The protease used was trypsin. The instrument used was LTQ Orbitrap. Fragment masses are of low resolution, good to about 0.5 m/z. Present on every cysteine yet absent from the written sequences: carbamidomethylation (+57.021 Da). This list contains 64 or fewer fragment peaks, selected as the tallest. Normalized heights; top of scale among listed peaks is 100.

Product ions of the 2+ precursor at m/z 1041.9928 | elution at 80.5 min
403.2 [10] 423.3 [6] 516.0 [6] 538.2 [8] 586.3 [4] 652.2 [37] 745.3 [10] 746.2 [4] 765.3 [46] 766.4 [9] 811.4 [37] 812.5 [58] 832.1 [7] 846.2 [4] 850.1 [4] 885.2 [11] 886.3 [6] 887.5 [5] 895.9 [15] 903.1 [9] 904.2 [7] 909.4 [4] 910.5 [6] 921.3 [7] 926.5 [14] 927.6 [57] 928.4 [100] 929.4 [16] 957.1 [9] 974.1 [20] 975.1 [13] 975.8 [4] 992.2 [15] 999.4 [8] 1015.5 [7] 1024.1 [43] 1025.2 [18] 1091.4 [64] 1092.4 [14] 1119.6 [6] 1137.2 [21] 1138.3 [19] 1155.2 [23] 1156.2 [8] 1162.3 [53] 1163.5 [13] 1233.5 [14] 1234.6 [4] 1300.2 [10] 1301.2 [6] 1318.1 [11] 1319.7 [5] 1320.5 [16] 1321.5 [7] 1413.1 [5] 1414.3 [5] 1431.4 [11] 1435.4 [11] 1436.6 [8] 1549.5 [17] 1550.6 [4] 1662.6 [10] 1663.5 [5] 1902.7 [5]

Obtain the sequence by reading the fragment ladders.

The uncharged mass of the precursor at m/z 1041.9928 (2+) is 2081.971 Da.

y series, read from the C-terminus, beginning at water plus a proton (19.018):
y? 423.3: +404.3 = a stretch that the mass alone does not identify
y? 538.2: +114.9 = D
y? 652.2: +114.0 = N
y? 765.3: +113.1 = L/I
y? 928.4: +163.1 = Y
y? 1091.4: +163.0 = Y
y? 1162.3: +70.9 = A
y? 1233.5: +71.2 = A
y? 1320.5: +87.0 = S
y? 1435.4: +114.9 = D
y? 1549.5: +114.1 = N
y? 1662.6: +113.1 = L/I
MH+ exceeds the last y ion by 420.4, corresponding to a stretch that the mass alone does not identify

The b ladder begins at 1.007 (a proton) and is read from the N-terminus:
b? 850.1: +849.1 = a stretch that the mass alone does not identify
b? 921.3: +71.2 = A
b? 992.2: +70.9 = A
b? 1155.2: +163.0 = Y
b? 1431.4: +276.2 = maybe E + F, or E + M(+15.99), or L/I + Y; order not shown
b? 1902.7: +471.3 = a stretch that the mass alone does not identify
What remains between the final b ion and the whole peptide (MH+, less water)? 162.3 = a stretch that the mass alone does not identify

Joining the ladders at b 1902.7 and y 423.3: 242.0 = maybe E + L/I, or K/Q + N; order not shown

Combined: [420.4 Da]LNDSAAYYLND[242.0 Da][162.3 Da]. These steps give only the mass of each gap. Read L as L or I.

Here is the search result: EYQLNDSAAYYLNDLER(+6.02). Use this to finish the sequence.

EYQ accounts for the 420.4 gap (calc. 420.164).
LE accounts for the 242.0 gap (calc. 242.127).
R(+6.02) accounts for the 162.3 gap (calc. 162.121).
Peptide mass: 2081.964 Da (calculated).

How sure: firm
Labelled peaks: y3 = 423.3, b4-18 = 516.0, y4 = 538.2, y5 = 652.2, b6-18 = 745.3, y6 = 765.3, y6+i = 766.4, b7 = 850.1, y15^2 = 895.9, y7-18 = 910.5, b8 = 921.3, y7 = 928.4, y7+i = 929.4, b9 = 992.2, y8 = 1091.4, y8+i = 1092.4, b10 = 1155.2, b10+i = 1156.2, y9 = 1162.3, y9+i = 1163.5, y10 = 1233.5, y10+i = 1234.6, y11 = 1320.5, y11+i = 1321.5, b12 = 1431.4, y12 = 1435.4, y12+i = 1436.6, y13 = 1549.5, y13+i = 1550.6, y14 = 1662.6, y14+i = 1663.5, b16 = 1902.7